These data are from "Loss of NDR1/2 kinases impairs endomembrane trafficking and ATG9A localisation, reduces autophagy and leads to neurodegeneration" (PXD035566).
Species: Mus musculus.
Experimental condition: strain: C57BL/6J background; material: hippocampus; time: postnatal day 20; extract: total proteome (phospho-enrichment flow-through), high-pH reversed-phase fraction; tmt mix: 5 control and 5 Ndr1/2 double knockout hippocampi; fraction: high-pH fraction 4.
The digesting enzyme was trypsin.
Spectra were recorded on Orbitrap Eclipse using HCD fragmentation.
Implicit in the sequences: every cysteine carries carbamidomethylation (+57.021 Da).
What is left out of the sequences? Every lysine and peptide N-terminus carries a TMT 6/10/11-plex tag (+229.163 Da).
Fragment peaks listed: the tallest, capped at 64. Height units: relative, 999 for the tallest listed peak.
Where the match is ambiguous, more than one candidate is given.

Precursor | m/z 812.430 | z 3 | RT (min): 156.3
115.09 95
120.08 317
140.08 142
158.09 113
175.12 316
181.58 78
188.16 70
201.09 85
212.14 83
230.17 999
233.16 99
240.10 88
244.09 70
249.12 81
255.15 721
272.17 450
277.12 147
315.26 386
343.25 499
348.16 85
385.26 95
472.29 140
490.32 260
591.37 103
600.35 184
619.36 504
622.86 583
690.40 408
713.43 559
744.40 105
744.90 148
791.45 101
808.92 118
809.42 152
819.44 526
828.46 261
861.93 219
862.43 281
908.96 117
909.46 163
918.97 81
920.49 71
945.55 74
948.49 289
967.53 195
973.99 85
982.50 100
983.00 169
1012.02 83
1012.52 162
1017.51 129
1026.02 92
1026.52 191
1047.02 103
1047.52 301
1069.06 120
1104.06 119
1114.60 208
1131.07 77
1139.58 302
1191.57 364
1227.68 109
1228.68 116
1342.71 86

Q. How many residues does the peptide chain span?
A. 18 amino acid residues.

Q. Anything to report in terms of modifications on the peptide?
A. The answer is no.

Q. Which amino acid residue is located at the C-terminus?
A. It is arginine (R).

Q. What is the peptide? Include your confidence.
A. LFEAEEQDLFRDIQSLPR
Confidence in the match: very strong, 99%

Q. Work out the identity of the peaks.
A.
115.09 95 unknown
120.08 317 immonium F
140.08 142 unknown
158.09 113 y1-NH3
175.12 316 y1
181.58 78 unknown
188.16 70 unknown
201.09 85 internal-EA
212.14 83 unknown
230.17 999 whole tag
233.16 99 unknown
240.10 88 unknown
244.09 70 internal-QD
249.12 81 internal-FE-CO
255.15 721 y2-NH3
272.17 450 y2
277.12 147 internal-FE
315.26 386 a1
343.25 499 b1
348.16 85 internal-FEA
385.26 95 y3
472.29 140 y4
490.32 260 b2
591.37 103 a3
600.35 184 y5
619.36 504 b3
622.86 583 y10²⁺
690.40 408 b4
713.43 559 y6
744.40 105 y12²⁺
744.90 148 y12²⁺ iso1
791.45 101 a5
808.92 118 y13²⁺
809.42 152 y13²⁺ iso1
819.44 526 b5
828.46 261 y7
861.93 219 b12²⁺
862.43 281 b12²⁺ iso1
908.96 117 y15²⁺
909.46 163 b13-H2O²⁺
918.97 81 unknown
920.49 71 a6
945.55 74 unknown
948.49 289 b6
967.53 195 y8-NH3
973.99 85 b14-NH3²⁺
982.50 100 b14²⁺
983.00 169 b14²⁺ iso1
1012.02 83 unknown
1012.52 162 unknown
1017.51 129 b15-NH3²⁺
1026.02 92 b15²⁺
1026.52 191 b15²⁺ iso1
1047.02 103 y17²⁺
1047.52 301 unknown
1069.06 120 unknown
1104.06 119 unknown
1114.60 208 y9-NH3
1131.07 77 unknown
1139.58 302 unknown
1191.57 364 b8
1227.68 109 y10-NH3
1228.68 116 y10-NH3 iso1
1342.71 86 y11-NH3

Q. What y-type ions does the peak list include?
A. y1, y2, y3, y4, y5, y6, y7, y10, y12, y13, y15 and y17.

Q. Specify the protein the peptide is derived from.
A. EH domain-containing protein 3 (Ehd3, Q9QXY6), residues 270 to 287.

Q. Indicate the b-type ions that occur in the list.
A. b1, b2, b3, b4, b5, b6, b8, b12, b14 and b15.

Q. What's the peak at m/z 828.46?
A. The peak at m/z 828.46 is assigned to y7, which represents the last 7 residues (DIQSLPR), charge 1+.